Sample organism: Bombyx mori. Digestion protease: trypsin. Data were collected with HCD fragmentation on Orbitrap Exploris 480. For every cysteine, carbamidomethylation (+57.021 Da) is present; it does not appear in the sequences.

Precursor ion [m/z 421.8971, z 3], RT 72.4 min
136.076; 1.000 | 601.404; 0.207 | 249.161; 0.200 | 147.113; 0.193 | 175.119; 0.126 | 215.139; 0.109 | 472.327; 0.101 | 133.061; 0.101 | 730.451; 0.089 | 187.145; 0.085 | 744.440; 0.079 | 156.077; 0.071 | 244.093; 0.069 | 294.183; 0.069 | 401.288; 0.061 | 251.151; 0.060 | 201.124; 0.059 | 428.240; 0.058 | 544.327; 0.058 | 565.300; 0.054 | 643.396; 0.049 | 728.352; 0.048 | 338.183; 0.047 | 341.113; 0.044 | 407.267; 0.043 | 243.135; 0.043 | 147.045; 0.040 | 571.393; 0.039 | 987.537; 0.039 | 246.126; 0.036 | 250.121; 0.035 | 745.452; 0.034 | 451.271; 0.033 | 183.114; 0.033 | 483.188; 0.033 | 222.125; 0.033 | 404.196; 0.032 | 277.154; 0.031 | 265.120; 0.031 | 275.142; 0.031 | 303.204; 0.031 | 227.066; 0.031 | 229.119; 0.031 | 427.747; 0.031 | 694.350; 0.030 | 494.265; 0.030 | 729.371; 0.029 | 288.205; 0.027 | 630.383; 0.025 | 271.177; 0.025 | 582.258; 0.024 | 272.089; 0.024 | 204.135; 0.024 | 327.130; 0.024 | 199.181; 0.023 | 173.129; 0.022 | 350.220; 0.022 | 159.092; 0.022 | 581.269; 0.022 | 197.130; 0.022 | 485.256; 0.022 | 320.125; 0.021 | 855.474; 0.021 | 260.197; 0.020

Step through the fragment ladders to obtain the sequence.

Since the precursor at m/z 421.8971 has charge 3+, its neutral mass is 1262.669 Da.

Reading from the C-terminal end, the y series starts at water plus a proton (19.018):
y1 147.113: +128.095 = K
y2 294.183: +147.070 = F
y3 407.267: +113.084 = L/I
y4 544.327: +137.060 = H
y5 643.396: +99.069 = V
y6 744.440: +101.044 = T
y8 987.537: +243.097 = possibly D + Q, or E + N, or G + W
From: last y ion; to: whole peptide (MH+); difference: 276.14 = possibly L/I + Y

So far the sequence reads (276.14 Da)(243.097 Da)TVHLFK, with masses in place of the unread parts. Any L could be I.

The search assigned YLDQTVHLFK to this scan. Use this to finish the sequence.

- YL: calculated 276.147, observed 276.14
- DQ: calculated 243.086, observed 243.097
Calculated mass 1262.666 Da; observed 1262.669 Da.

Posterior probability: 0.99
Annotation: imm. Y = 136.076, y1 = 147.113, TV-CO internal = 173.129, TV-H2O internal = 183.114, TV internal = 201.124, y3++ = 204.135, LD internal = 229.119, DQ internal = 244.093, a2 = 249.161, HL internal = 251.151, b2 = 277.154, y2 = 294.183, TVH internal = 338.183, VHL internal = 350.220, y3 = 407.267, y7-H2O++ = 427.747, y7-NH3++ = 428.240, TVHL internal = 451.271, y8-H2O++ = 485.256, y8++ = 494.265, y4 = 544.327, y5 = 643.396, y6 = 744.440, y7-NH3 = 855.474, y8 = 987.537